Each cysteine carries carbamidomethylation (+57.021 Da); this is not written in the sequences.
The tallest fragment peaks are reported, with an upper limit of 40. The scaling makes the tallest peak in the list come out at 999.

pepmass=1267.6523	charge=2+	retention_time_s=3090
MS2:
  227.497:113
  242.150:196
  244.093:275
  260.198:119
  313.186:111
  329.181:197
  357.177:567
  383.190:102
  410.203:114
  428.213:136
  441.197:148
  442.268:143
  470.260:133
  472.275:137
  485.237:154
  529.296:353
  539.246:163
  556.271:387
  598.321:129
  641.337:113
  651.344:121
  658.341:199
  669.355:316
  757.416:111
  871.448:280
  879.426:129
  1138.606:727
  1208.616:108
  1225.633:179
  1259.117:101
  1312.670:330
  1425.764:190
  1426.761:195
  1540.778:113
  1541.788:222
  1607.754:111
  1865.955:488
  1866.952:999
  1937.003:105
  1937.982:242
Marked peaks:
* 260.198 = y2
* 472.275 = y4
* 529.296 = y5
* 658.341 = y6
* 757.416 = y7
* 871.448 = y8
* 1138.606 = y11
* 1225.633 = y12
* 1312.670 = y13
* 1425.764 = y14
* 1540.778 = y15
* 1865.955 = y18
* 1937.003 = y19
* 357.177 = b4
* 470.260 = b5
* 598.321 = b6
* 669.355 = b7
* 1208.616 = y12-NH3
* 651.344 = b7-H2O
* 329.181 = a4
* 442.268 = a5
* 242.150 = IQ internal
* 244.093 = GGE internal
* 313.186 = IQA internal
* 383.190 = VEGP internal
* 428.213 = GEIQ internal
* 441.197 = PDLD internal
* 1426.761 = y14 isotope
* 1866.952 = y18 isotope
Ranked matches: {"IGGEIQAPDLDISSPGINVEGPDIK": "99%"}
Mods: none
Elemental formula: C110H180N28O40
Theoretical neutral mass: 2533.2912 Da
Error: -0.4 ppm
Backbone bonds with an ion: 15 of 24
Source protein: AHNAK nucleoprotein (AHNAK, A0A3Q1NE82)
Protein positions: 4857-4881
Protein's organism: Bos taurus

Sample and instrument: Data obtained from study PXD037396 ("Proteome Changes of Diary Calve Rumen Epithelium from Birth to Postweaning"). Organism: Bos taurus. Conditions of this sample: strain: Holstein; material: rumen epithelium. Digestion enzyme: trypsin. Instrument = Q Exactive HF; fragmentation = HCD.